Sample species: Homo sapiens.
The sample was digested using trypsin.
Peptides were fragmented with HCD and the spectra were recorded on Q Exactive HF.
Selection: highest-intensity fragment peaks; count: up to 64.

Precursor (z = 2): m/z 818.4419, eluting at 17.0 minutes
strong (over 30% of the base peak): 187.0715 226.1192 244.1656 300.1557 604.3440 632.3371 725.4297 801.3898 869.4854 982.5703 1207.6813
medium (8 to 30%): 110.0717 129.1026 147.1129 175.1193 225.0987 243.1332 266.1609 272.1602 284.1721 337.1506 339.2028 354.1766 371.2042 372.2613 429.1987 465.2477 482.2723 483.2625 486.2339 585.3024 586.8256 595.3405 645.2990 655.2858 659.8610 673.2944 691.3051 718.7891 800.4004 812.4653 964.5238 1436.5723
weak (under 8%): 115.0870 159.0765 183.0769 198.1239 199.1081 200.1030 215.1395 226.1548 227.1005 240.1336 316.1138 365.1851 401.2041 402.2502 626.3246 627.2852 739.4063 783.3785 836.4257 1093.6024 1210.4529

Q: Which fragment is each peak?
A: y1-H2O at 129.1026, y1 at 147.1129, a2 at 159.0765, b2 at 187.0715, int PQ-CO at 198.1239, int EL-CO at 215.1395, int PQ at 226.1192, y2-H2O at 226.1548, int EL at 243.1332, y2 at 244.1656, a3 at 272.1602, b3 at 300.1557, int PQL at 339.2028, int PQQ at 354.1766, y3 at 372.2613, a4 at 401.2041, b4 at 429.1987, int PQQK at 482.2723, y11-H2O++ at 595.3405, y11++ at 604.3440, y12-H2O++ at 659.8610, y6 at 725.4297, y7 at 812.4653, y8 at 869.4854, y9 at 982.5703, y10-NH3 at 1093.6024, y11 at 1207.6813

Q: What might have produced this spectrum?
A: GELEPQLGSPQQKPK [99%]